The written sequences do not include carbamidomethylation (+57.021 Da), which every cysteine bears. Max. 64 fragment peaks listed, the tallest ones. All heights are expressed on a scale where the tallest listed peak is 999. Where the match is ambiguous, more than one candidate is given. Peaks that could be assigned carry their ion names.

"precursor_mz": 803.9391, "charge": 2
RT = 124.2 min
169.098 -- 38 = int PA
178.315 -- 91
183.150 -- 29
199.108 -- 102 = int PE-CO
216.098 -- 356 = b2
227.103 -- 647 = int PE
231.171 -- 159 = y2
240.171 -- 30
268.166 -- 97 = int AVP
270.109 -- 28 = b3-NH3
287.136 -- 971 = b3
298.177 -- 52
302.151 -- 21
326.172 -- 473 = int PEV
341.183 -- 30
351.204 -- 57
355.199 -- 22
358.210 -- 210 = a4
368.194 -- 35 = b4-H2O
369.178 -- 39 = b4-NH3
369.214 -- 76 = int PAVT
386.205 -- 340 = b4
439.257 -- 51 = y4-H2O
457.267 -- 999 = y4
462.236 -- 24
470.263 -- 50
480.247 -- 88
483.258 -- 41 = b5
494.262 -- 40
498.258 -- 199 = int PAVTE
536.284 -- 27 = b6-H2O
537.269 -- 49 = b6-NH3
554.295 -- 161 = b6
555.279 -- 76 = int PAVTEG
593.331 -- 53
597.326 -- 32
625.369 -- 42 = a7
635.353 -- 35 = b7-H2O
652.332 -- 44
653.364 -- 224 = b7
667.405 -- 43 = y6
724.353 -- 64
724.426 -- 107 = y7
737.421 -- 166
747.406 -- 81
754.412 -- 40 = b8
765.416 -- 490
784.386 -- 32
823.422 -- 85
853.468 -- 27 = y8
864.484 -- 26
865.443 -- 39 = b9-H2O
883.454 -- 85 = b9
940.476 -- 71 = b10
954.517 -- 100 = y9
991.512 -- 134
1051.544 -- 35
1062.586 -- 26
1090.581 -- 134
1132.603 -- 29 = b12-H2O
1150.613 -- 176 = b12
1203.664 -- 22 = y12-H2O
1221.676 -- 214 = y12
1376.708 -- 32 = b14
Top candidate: SQAVPAVTEGPIPEVL (prob. 99%)
Calculated mass: 1605.8614 Da
Share of listed intensity explained: 77%
Bonds covered: 11 of 15
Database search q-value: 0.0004
Source protein: Cathepsin D (CTSD, P07339)
Residues: 56-71
Organism: Homo sapiens
Residues whose order the peaks leave open: S1-Q2, P11-I12, P13-E14, V15-L16

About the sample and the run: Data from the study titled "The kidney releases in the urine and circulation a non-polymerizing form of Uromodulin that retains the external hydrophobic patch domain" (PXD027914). Organism: Homo sapiens. Digested with chymotrypsin. Ions fragmented via HCD.